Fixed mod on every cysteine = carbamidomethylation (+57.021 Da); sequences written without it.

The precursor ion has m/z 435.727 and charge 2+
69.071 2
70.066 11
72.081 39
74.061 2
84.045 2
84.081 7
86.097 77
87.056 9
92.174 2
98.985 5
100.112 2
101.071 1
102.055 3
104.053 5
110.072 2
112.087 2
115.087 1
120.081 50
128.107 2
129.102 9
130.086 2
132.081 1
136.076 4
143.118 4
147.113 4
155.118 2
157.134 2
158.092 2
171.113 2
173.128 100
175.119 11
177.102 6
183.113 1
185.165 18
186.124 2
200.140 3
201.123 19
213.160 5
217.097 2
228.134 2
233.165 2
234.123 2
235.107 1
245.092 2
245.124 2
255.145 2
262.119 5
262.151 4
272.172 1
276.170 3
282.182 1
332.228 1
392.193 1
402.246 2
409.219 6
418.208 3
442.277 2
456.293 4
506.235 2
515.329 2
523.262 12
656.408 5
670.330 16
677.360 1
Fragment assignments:
| m/z | ion |
|---|---|
| 86.097 | imm. L/I |
| 87.056 | imm. N |
| 112.087 | imm. R-NH3 |
| 120.081 | imm. F |
| 158.092 | y1-NH3 |
| 173.128 | a2 |
| 175.119 | y1 |
| 183.113 | b2-H2O |
| 201.123 | b2 |
| 217.097 | int. FS-H2O |
| 234.123 | int. FN-CO |
| 235.107 | int. FS |
| 245.124 | y2-NH3 |
| 262.119 | int. FN |
| 262.151 | y2 |
| 392.193 | y3-NH3 |
| 409.219 | y3 |
| 506.235 | y4-NH3 |
| 523.262 | y4 |
| 670.330 | y5 |
Rank 1: SLFNFSR
Confidence: confident, 99%
Mods: none
Chemical formula: C40H59N11O11
Theoretical neutral mass: 869.4396 Da
Share of listed intensity explained: 64%
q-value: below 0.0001
Residues whose order the peaks leave open: S1-L2

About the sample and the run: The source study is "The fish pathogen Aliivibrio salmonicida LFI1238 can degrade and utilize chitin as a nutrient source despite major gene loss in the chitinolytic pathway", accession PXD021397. Organism(s): Aliivibrio salmonicida LFI1238. The sample: strain: LFI1238; medium: minimal medium with 1% beta-chitin as sole carbon source; time: mid-exponential phase. enzyme=trypsin. The instrument in this experiment was Q Exactive; ions were fragmented by HCD.